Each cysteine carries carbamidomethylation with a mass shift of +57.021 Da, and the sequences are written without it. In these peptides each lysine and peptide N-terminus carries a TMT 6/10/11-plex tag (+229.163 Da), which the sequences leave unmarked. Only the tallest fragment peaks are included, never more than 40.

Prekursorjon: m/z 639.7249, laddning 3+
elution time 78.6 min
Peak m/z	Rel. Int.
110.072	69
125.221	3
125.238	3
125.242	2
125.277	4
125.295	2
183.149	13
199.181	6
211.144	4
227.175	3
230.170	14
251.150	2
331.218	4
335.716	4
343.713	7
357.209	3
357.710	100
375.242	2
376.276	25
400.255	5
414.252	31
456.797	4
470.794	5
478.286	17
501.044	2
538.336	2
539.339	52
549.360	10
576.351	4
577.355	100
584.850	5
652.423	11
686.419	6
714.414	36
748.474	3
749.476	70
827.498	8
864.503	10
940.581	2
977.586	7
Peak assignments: 376.276 y1; 539.339 y2; 652.423 y3; 749.476 y4; 375.242 y4^2+; 864.503 y5; 977.586 y6; 331.218 b1; 478.286 b2; 577.355 b3; 714.414 b4; 357.710 b4^2+; 827.498 b5; 414.252 b5^2+; 940.581 b6; 470.794 b6^2+; 584.850 b8^2+; 549.360 a3; 686.419 a4; 183.149 int(PI-CO); 199.181 int(LI-CO); 211.144 int(PI); 227.175 int(LI); 251.150 int(HL); 110.072 Imm-H; 230.170 intact tag
Assignment: TFVHLILDPIYK
Estimated probability: 99%
Mods: only the fixed ones
Elemental formula: C88[13C]8H151N17[15N]2O21
Theoretical neutral mass: 1916.1541 Da
Precursor error: -0.6 ppm
Intensity explained: 93%
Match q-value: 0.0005
Protein match: Tr-type G domain-containing protein (eef2, A0A8C5CQP6)
Residues: 288-299
Organism: Gadus morhua
Stretches of unproven order: none

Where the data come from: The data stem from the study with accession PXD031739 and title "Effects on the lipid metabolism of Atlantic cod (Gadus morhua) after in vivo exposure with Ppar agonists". Sample organism: Gadus morhua. Experimental condition: material: liver. Digestion of the proteins employed trypsin. MS instrument: Q Exactive | fragmentation: HCD.